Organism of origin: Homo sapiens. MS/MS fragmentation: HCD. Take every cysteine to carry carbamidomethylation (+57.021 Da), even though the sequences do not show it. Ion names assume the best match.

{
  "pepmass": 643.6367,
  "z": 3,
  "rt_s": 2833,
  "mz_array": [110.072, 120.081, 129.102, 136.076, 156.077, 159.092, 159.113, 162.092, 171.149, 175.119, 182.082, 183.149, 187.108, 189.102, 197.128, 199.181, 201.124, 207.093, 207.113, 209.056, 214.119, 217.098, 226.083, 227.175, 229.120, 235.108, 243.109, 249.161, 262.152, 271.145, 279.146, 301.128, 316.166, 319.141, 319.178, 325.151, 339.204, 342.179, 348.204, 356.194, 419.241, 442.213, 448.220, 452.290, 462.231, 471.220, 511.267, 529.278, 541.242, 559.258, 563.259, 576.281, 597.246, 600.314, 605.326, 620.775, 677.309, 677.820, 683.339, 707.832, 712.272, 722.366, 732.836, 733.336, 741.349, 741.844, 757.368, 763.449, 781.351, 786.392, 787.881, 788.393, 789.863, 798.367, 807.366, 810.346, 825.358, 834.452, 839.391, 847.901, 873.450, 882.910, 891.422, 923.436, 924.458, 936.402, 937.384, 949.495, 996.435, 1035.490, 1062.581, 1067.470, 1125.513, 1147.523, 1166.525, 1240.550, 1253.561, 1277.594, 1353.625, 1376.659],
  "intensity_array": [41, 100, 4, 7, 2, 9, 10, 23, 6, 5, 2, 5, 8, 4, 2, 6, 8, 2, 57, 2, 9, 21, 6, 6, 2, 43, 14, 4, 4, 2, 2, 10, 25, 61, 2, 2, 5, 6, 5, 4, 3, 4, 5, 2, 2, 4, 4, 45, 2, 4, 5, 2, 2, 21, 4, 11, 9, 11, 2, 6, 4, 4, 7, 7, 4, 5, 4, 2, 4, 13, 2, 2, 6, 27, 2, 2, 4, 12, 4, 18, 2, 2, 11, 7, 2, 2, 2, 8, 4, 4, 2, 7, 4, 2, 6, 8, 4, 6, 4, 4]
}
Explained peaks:
182.082,y1
319.141,y2
529.278,y4
600.314,y5
786.392,y6
462.231,y7^2+
1125.513,y9
563.259,y9^2+
1240.550,y10
620.775,y10^2+
1353.625,y11
677.309,y11^2+
741.349,y12^2+
798.367,y13^2+
847.901,y14^2+
235.108,b2
448.220,b4
576.281,b5
891.422,b8
301.128,y2-H2O
511.267,y4-H2O
732.836,y12-NH3^2+
839.391,y14-NH3^2+
882.910,y15-NH3^2+
217.098,b2-H2O
316.166,b3-H2O
559.258,b5-NH3
207.113,a2
159.113,internal SV-CO
187.108,internal SV
201.124,internal LD-CO
214.119,internal VN
229.120,internal LD
243.109,internal NQ
342.179,internal VNQ
348.204,internal PIH
356.194,internal NQL
419.241,internal APIH
471.220,internal NQLD
110.072,H immonium
120.081,F immonium
136.076,Y immonium
159.092,W immonium
733.336,y12-NH3^2+ M+1
741.844,y12^2+ M+1
Best candidate: FSVNQLDSDHWAPIHY
Estimated confidence: 99%
Modified residues: none; Elemental formula: C89H121N23O26; Calculated monoisotopic mass: 1927.8853 Da; Error: +1.5 ppm; Intensity explained: 74%; Bond coverage: 13 of 15; Protein: Krev interaction trapped protein 1 (KRIT1, O00522); Protein positions: 312-327; Precursor neutral mass: 1927.888 Da; Order not shown by the fragments: F1-S2, P13-I14